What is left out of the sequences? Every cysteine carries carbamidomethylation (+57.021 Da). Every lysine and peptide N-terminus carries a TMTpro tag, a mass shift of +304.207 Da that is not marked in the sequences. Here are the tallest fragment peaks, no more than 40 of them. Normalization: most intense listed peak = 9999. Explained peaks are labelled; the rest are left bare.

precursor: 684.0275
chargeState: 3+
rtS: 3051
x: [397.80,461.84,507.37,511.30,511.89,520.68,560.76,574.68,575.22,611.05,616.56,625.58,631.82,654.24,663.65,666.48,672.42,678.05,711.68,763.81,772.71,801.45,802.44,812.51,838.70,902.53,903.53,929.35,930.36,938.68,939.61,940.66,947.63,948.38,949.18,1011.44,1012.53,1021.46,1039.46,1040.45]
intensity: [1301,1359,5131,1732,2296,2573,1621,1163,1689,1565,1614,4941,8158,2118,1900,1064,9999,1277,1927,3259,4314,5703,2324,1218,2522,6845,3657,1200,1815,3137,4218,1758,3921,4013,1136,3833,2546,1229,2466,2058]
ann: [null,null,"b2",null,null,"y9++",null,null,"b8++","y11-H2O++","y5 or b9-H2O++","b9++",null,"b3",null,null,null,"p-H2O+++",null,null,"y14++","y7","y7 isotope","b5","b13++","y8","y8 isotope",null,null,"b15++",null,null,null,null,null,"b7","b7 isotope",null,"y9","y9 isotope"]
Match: SDFGTQAHTGQLQSIR
Estimated confidence: 0.99
Alternatives: none
Elemental formula: C81[13C]7H141N25[15N]2O29
Calculated mass: 2049.0564 Da
Mass error: +2.1 ppm
Share of listed intensity explained: 53%
Cleavages seen: 8 of 15
Organism: Mus musculus
Neutral mass: 2049.061 Da
Residues whose order the peaks leave open: S1-D2, G4-T5, Q6-A7, G10-Q13, S14-I15

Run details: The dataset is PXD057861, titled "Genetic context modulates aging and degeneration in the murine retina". The sample under study is from Mus musculus. Conditions of this sample: material: retina; mixed conditions: nine mouse strains at 4, 12 and 18 months, both sexes, plus pooled carrier channel. Digestion was done with trypsin. Fragmentation by CID; spectra measured on Orbitrap Eclipse. The fragment scans are low resolution (about ±0.5 m/z).